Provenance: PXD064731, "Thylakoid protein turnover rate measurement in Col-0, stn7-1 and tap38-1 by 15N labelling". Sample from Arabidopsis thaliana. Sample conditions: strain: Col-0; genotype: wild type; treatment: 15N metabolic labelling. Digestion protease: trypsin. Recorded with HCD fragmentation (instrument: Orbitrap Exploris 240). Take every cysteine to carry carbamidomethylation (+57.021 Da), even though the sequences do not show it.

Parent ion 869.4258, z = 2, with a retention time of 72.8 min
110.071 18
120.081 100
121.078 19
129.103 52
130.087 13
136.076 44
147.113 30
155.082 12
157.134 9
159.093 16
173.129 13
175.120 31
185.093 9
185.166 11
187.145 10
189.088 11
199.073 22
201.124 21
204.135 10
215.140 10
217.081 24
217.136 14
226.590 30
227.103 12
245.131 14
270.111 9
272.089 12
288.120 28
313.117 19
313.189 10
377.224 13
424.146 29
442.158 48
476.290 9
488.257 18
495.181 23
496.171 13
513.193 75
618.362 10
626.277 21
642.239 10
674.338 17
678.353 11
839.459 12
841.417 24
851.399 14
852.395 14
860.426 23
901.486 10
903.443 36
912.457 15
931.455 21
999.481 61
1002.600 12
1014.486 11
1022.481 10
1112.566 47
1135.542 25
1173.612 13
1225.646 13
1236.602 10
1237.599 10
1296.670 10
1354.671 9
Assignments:
mz,ion
147.113,y1
377.224,y3
476.290,y4
678.353,y6
841.417,y7
912.457,y8
999.481,y9
1112.566,y10
1225.646,y11
1296.670,y12
313.117,b3
442.158,b4
513.193,b5
626.277,b6
129.103,y1-H2O
130.087,y1-NH3
424.146,b4-H2O
495.181,b5-H2O
496.171,b5-NH3
860.426,precursor-H2O 2+
173.129,int. IS-CO
189.088,int. SE-CO
199.073,int. SE-H2O
201.124,int. IS
217.081,int. SE
270.111,int. SEA-H2O
288.120,int. SEA
136.076,imm(Y)
Sequence: (pyro)-QNSEAIISAYSDVMVK [almost certain]
Modifications: cyclisation to pyroglutamate on the N-terminus; Precursor mass error: +4.6 ppm; Share of listed intensity explained: 54%; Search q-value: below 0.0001; Observed mass: 1736.837 Da